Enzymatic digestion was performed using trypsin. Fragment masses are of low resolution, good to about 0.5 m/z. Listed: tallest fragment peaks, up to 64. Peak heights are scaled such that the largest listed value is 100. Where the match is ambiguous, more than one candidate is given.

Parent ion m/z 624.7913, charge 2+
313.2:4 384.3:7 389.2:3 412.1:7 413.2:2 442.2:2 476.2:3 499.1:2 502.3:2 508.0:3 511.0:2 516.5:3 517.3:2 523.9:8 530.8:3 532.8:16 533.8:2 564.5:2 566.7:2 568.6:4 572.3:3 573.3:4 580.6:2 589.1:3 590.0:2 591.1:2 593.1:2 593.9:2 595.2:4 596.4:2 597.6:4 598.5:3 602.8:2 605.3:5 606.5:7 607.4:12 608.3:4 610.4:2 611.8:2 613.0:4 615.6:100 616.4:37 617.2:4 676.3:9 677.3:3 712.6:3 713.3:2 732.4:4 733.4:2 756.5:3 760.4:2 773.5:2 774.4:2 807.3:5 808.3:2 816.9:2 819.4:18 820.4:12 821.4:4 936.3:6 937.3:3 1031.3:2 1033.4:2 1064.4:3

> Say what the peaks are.
* 476.2 = y(4)
* 605.3 = y(5) +E
* 676.3 = y(6) +A
* 807.3 = y(7) +M
* 936.3 = y(8) +E
* 1064.4 = y(9) +Q
* 532.8 = y(9)++
* 313.2 = b(3) +ALQ
* 442.2 = b(4) +E
* 573.3 = b(5) +M
* 615.6 = parent-H2O++
* 677.3 = y(6) isotope
* 808.3 = y(7) isotope
* 937.3 = y(8) isotope

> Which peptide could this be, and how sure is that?
ALQEMAEEEAK
Certainty: 99%

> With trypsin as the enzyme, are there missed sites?
Missed sites: 0.

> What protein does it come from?
glutamate synthase (NADH) (CGI_10021435, K1QJR6), residues 1690 to 1700 (shared; other genes: 1).